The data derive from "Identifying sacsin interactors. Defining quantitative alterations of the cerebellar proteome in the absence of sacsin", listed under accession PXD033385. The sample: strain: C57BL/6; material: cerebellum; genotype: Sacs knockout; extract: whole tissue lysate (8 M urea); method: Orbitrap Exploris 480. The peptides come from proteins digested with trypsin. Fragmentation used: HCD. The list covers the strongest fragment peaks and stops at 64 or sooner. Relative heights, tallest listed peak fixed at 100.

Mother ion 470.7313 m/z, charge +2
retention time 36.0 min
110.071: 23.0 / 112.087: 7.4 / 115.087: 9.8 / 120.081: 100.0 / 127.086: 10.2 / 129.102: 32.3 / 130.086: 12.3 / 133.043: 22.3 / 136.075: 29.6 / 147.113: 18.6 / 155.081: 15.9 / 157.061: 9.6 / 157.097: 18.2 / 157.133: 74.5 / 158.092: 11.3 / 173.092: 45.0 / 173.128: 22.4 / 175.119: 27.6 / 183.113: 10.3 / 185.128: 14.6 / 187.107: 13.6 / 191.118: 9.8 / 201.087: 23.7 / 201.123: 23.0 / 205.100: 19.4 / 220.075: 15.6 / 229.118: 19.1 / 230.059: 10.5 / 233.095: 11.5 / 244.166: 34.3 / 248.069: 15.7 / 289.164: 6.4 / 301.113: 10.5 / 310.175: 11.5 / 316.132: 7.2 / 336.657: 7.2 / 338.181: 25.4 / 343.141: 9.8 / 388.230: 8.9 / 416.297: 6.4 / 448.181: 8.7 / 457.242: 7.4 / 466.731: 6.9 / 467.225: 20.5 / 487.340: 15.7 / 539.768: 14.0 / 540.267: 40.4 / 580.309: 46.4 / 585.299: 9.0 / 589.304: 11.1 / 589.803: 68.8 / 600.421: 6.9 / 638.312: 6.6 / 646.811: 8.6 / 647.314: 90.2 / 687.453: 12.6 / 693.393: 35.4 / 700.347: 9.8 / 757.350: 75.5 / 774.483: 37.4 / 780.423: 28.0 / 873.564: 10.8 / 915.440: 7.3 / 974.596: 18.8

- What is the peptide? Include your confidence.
  C(cam)SILEYR
Assignment confidence: secure, 99%

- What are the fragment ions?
  580.309 y4
693.393 y5
136.075 immonium Y
780.423 y6
175.119 y1
338.181 y2
133.043 a1
467.225 y3
248.069 b2
220.075 a2
158.092 y1-NH3
230.059 b2-H2O
343.141 b3-H2O
112.087 immonium R-NH3
Likely also present: AETMTVSSLAIRK [z=3] - y1 147.113, b2 201.087, y3 416.297, y5 600.421, y6 687.453, y7 774.483, y9 974.596